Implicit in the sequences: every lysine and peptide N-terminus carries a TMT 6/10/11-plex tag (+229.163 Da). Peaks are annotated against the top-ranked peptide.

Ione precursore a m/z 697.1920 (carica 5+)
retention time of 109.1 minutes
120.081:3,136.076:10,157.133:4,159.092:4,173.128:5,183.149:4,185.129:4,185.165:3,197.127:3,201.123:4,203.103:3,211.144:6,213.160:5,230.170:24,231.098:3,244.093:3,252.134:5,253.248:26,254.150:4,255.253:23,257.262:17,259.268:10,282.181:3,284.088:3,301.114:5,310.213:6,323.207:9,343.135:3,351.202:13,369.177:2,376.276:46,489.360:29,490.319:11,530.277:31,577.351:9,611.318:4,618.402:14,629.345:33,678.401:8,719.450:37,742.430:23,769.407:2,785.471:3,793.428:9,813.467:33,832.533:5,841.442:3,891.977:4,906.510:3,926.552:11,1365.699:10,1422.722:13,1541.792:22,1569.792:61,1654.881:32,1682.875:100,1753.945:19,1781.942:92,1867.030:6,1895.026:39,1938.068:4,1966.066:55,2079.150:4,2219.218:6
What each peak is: [(376.276, "y1"), (489.360, "y2"), (618.402, "y3"), (719.450, "y4"), (832.533, "y5"), (769.407, "b5"), (1365.699, "b10"), (1422.722, "b11"), (1569.792, "b12"), (1682.875, "b13"), (1781.942, "b14"), (1895.026, "b15"), (1966.066, "b16"), (2079.150, "b17"), (2219.218, "b19-H2O"), (1541.792, "a12"), (1654.881, "a13"), (1753.945, "a14"), (1867.030, "a15"), (1938.068, "a16"), (157.133, "internal LA-CO"), (173.128, "internal SL-CO"), (185.129, "internal LA"), (185.165, "internal LV-CO"), (201.123, "internal SL"), (203.103, "internal TE-CO"), (213.160, "internal LV"), (231.098, "internal TE"), (244.093, "internal NE"), (301.114, "internal GNE"), (120.081, "Imm-F"), (136.076, "Imm-Y"), (230.170, "intact tag")]
Proposed sequence: YGFTAVDRPEGFLVLAIASLGNEITELK
Certainty: secure
Precursor error: -1.1 ppm; Backbone bonds with an ion: 14 of 27; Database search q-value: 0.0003; Protein match: Poly [ADP-ribose] polymerase (KIW84_074439, A0A9D4VTX5); Protein positions: 699-726; Organism: Pisum sativum; Neutral mass: 3480.924 Da

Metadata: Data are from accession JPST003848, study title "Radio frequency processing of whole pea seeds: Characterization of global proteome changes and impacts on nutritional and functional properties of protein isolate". Biological source: Lathyrus oleraceus subsp. oleraceus. The sample: material: seed protein isolate. The digest was prepared with trypsin. Which instrument? Q Exactive.